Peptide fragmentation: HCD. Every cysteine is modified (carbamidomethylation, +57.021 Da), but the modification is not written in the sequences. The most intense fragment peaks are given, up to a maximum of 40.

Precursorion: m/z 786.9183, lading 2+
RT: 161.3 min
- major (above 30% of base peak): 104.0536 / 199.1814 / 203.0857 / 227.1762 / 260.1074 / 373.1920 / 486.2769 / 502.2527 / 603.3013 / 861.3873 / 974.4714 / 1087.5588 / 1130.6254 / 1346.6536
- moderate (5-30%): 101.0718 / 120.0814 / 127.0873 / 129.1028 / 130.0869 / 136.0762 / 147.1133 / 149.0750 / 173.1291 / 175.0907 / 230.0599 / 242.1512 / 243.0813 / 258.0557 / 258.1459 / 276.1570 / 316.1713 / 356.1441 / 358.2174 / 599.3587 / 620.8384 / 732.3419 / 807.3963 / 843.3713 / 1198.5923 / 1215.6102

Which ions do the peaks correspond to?
147.1133 y1, 276.1570 y2, 502.2527 y4, 603.3013 y5, 732.3419 y6, 861.3873 y7, 974.4714 y8, 1087.5588 y9, 1215.6102 y10, 1346.6536 y11, 227.1762 b2, 358.2174 b3, 486.2769 b4, 599.3587 b5, 129.1028 y1-H2O, 130.0869 y1-NH3, 258.1459 y2-H2O, 843.3713 y7-H2O, 1198.5923 y10-NH3, 199.1814 a2, 242.1512 internal QL, 260.1074 internal MQ, 356.1441 internal PEE, 373.1920 internal IMQ, 101.0718 imm Q, 104.0536 imm M

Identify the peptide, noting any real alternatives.
LIMQLLEETPEEK
Match confidence: 99%

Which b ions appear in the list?
b2, b3, b4 and b5.

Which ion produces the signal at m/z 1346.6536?
You are looking at y11 at m/z 1346.6536, which corresponds to the last 11 residues (MQLLEETPEEK), charge 1+.

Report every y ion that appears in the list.
y1, y2, y4, y5, y6, y7, y8, y9, y10 and y11.